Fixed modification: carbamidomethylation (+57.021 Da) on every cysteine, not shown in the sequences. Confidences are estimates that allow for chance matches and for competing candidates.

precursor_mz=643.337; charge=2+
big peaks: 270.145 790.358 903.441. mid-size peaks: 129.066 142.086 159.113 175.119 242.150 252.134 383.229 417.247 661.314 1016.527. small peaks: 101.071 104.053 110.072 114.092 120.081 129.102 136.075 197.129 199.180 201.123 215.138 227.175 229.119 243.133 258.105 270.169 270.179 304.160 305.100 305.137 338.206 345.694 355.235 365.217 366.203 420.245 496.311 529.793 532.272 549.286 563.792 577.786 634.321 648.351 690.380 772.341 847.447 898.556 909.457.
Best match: (fo)-IQLLEEDLER - 85%
Elemental formula: C55H92N14O21; Calculated mass: 1284.6561 Da; Bond coverage: 9 of 9; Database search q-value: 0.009; Source protein: Tropomyosin (PSYICH_LOCUS13789, A0A9P0GLQ4); Residues: 92-101; Protein's organism: Psylliodes chrysocephalus; Measured neutral mass: 1284.659 Da
Peak annotations:
ion	m/z
b2	270.145
y6	790.358
y7	903.441
b3	383.229
y8	1016.527
y5	661.314
y1	175.119
a2	242.150
y3	417.247
b1	142.086
b2-H2O	252.134
y4	532.272
a1	114.092
imm(Q)	101.071
a3	355.235
int(LL-CO)	199.180
y6-H2O	772.341
y2	304.160
int(DL-CO)	201.123
int(LL)	227.175
int(LE)	243.133
b4	496.311
int(LE-CO)	215.138
y9-H2O 2+	563.792
b3-H2O	365.217
int(DL)	229.119
b3-NH3	366.203

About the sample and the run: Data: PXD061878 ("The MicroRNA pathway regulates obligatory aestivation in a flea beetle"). Biological source: Psylliodes chrysocephalus. Conditions of this sample: material: whole body, adult females (pool of 4). Protease: trypsin. The fragmentation method was HCD, and the measurements were made on Q Exactive.